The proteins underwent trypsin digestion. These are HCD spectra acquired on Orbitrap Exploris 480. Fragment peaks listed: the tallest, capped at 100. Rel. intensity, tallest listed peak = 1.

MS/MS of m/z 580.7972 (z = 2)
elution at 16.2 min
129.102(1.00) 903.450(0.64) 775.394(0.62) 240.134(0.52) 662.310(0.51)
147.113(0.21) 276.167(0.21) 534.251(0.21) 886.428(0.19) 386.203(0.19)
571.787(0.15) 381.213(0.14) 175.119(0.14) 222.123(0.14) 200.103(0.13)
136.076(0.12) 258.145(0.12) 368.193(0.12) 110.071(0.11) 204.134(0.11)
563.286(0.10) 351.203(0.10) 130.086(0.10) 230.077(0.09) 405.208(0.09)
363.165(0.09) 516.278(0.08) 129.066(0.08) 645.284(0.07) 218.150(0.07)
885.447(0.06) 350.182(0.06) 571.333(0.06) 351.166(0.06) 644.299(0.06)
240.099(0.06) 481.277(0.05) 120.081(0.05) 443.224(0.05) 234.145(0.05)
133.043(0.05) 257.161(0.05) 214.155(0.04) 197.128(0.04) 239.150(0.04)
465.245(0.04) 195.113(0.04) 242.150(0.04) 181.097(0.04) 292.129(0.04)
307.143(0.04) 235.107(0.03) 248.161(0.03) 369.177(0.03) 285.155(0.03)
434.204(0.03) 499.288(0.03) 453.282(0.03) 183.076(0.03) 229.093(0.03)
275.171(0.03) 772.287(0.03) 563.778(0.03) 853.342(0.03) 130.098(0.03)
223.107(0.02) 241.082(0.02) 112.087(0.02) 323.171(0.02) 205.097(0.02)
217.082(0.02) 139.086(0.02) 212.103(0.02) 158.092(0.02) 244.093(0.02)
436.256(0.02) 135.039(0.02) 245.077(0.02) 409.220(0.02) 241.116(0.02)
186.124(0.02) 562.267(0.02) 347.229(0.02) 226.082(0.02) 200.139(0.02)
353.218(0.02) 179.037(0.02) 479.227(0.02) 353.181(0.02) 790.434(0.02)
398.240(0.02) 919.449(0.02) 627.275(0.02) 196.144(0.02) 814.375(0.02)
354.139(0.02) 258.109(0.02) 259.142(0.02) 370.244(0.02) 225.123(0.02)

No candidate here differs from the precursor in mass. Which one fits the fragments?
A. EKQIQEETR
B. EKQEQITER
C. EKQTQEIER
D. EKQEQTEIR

Option A: EKQIQEETR. Matched b and y ions per candidate: 11 for A, 7 for B, 6 for C and 6 for D.

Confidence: 99%
Peaks accounted for:
112.087,immonium R-NH3
158.092,y1-NH3
175.119,y1
214.155,int(QI-CO)
240.099,int(QE-H2O)
240.134,b2-H2O
241.116,b2-NH3
242.150,int(QI)
257.161,int(KQ)
258.109,int(QE)
258.145,b2
259.142,y2-NH3
276.167,y2
368.193,b3-H2O
369.177,b3-NH3
370.244,int(KQI)
386.203,b3
405.208,y3
481.277,b4-H2O
499.288,b4
516.278,y8++
534.251,y4
644.299,y5-H2O
645.284,y5-NH3
662.310,y5
775.394,y6
886.428,y7-NH3
903.450,y7